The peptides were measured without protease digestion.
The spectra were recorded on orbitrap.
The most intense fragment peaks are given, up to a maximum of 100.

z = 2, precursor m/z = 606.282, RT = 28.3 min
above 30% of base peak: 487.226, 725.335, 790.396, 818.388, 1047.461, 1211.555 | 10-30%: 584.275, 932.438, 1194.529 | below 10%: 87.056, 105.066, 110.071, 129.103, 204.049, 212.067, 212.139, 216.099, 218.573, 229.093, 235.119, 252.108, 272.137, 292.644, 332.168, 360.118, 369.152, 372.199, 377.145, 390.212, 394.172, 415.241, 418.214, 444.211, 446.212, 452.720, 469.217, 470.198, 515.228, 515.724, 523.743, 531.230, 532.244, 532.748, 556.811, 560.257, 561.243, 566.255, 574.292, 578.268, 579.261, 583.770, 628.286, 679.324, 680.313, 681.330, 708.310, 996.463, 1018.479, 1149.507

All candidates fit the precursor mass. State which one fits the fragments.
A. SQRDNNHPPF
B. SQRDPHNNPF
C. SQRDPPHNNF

Option: C; peptide: SQRDPPHNNF. Series b and y, matched ions: 6 for A, 9 for B and 14 for C.

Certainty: 0.99
Assignments:
  87.056 N immonium
  110.071 H immonium
  216.099 b2+
  229.093 NN internal
  235.119 PH internal
  252.108 HN internal
  272.137 RD internal
  292.644 b5++
  332.168 b6-H2O++
  372.199 b3+
  377.145 y3-NH3+
  394.172 y3+
  446.212 PPHN internal
  469.217 b4-H2O+
  470.198 b4-NH3+
  487.226 b4+
  515.228 b9-NH3++
  523.743 b9++
  531.230 y4+
  560.257 PPHNN internal
  584.275 b5+
  628.286 y5+
  681.330 b6+
  708.310 y6-NH3+
  725.335 y6+
  790.396 a7+
  818.388 b7+
  932.438 b8+
  996.463 y8+
  1211.555 precursor+